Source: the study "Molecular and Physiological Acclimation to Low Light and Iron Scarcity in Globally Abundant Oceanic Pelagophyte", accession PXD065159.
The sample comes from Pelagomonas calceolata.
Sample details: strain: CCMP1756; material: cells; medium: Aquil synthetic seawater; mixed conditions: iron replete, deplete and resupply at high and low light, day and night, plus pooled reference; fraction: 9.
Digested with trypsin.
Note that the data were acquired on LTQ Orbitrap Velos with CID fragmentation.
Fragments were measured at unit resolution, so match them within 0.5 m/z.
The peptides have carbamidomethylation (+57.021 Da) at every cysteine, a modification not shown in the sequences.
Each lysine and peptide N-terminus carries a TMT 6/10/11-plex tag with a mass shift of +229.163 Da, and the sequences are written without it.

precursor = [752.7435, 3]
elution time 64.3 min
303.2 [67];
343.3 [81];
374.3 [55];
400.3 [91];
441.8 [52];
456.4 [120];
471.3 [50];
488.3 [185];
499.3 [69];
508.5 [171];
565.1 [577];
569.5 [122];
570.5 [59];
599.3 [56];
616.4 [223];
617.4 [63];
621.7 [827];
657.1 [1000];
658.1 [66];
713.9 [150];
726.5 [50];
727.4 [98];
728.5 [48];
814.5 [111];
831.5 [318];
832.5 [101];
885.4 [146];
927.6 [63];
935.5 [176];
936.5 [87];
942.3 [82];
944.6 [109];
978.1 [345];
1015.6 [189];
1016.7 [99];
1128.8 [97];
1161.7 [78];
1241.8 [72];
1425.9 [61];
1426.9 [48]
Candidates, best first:
1. LQQEATDLLALSQQNAQR (99%)
Modifications: only the fixed ones
Monoisotopic mass: 2255.2073 Da
Precursor error: +0.6 ppm
Matched intensity: 76%
Bonds covered: 10 of 17
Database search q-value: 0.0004
Organism: Pelagomonas calceolata
Stretches of unproven order: Q2-A5, T6-L8, S12-Q13, Q17-R18
Assigned peaks:
657.1: b(10)++
621.7: y(11)++ or b(9)++
565.1: y(10)++
831.5: y(7)
616.4: y(5)
1015.6: y(9) or b(7)
488.3: y(4)
508.5: y(9)++
713.9: b(11)++
814.5: y(7)-NH3
944.6: y(8)
832.5: y(7) M+1
727.4: y(6)-NH3
1128.8: y(10) or b(8)
400.3: b(5)++
942.3: b(15)++
343.3: b(1)
499.3: y(9)-H2O++
303.2: y(2)
927.6: y(8)-NH3
617.4: y(5) M+1
1425.9: b(11)
374.3: y(3)
726.5: y(6)-H2O
1426.9: b(11) M+1